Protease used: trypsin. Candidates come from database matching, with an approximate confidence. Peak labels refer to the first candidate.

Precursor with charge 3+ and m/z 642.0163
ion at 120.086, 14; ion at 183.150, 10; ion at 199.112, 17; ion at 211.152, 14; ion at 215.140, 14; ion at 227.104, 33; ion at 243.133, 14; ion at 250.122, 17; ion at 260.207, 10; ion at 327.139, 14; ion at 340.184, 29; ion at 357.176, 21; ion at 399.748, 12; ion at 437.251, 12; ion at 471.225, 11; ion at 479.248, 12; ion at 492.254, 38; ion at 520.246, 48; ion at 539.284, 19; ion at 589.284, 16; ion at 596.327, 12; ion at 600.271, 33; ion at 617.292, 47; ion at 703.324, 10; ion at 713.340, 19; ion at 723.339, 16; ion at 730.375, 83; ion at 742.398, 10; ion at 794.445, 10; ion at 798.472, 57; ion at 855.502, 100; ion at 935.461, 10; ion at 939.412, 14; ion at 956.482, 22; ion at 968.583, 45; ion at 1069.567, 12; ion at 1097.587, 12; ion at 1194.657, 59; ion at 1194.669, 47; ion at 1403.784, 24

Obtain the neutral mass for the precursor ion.
By the relation M = (m/z − 1.00728) × 3, M is 1923.027 Da.

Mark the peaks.
798.472 -> y7 | 855.502 -> y8 | 968.583 -> y9 | 1194.669 -> y11 | 243.133 -> b2 | 357.176 -> b3 | 520.246 -> b4 | 617.292 -> b5 | 730.375 -> b6 | 956.482 -> b8 | 1069.567 -> b9 | 600.271 -> b5-NH3 | 713.340 -> b6-NH3 | 215.140 -> a2 | 227.104 -> int. PE | 340.184 -> int. IPE | 539.284 -> int. PNDVL

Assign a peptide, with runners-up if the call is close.
LENYPIPELGPNDVLLK, probability 99%

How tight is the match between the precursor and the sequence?
Error -4.3 ppm vs. calculated m/z 642.0191.

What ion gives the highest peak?
It is y8 at m/z 855.502: the last 8 residues (GPNDVLLK), charge 1+.